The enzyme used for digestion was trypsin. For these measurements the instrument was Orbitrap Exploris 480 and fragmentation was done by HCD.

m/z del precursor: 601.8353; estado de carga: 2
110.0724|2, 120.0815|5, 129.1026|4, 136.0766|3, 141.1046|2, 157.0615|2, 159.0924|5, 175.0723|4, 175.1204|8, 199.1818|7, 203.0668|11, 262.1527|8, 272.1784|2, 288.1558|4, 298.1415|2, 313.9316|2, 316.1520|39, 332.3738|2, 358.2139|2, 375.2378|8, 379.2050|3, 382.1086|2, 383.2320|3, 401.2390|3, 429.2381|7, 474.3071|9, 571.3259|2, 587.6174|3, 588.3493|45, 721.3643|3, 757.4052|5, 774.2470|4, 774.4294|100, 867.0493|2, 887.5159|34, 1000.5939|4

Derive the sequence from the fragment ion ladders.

Precursor neutral mass is 1201.656 Da (m/z 601.8353, charge state 2+).

Reading from the C-terminal end, the y series starts at water plus a proton (19.018):
y1 175.1204: +156.1026 = R
y2 262.1527: +87.0323 = S
y3 375.2378: +113.0851 = L/I
y4 474.3071: +99.0693 = V
y5 588.3493: +114.0422 = N
y6 774.4294: +186.0801 = W
y7 887.5159: +113.0865 = L/I
y8 1000.5939: +113.0780 = L/I
Last y -> MH+ (whole peptide): 202.07 = a gap that may be A + M, or C + V, or D + S (this step gives no order)

Reading the b ions from the N-terminus, with a proton (1.007) as the start:
b2 203.0668: +202.0595 = a gap that may be A + M, or C + V, or D + S (this step gives no order)
b3 316.1520: +113.0852 = L/I
b4 429.2381: +113.0861 = L/I

Putting the steps together: [202.0595 Da]LLWNVLSR. This is not a full sequence. I and L are not distinguished.

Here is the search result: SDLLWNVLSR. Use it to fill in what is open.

202.0595 Da is SD, whose residues add up to 202.059.
The whole peptide comes to 1201.646 Da, against 1201.656 measured.

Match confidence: confident
Explained peaks: y6 = 774.4294, y5 = 588.3493, b3 = 316.1520, y7 = 887.5159, b2 = 203.0668, y4 = 474.3071, y2 = 262.1527, y3 = 375.2378, y1 = 175.1204, b4 = 429.2381, imm. W = 159.0924, y6-NH3 = 757.4052, y8 = 1000.5939, a3 = 288.1558, a2 = 175.0723, y6-NH3++ = 379.2050, a4 = 401.2390, y3-NH3 = 358.2139, b3-H2O = 298.1415, y5-NH3 = 571.3259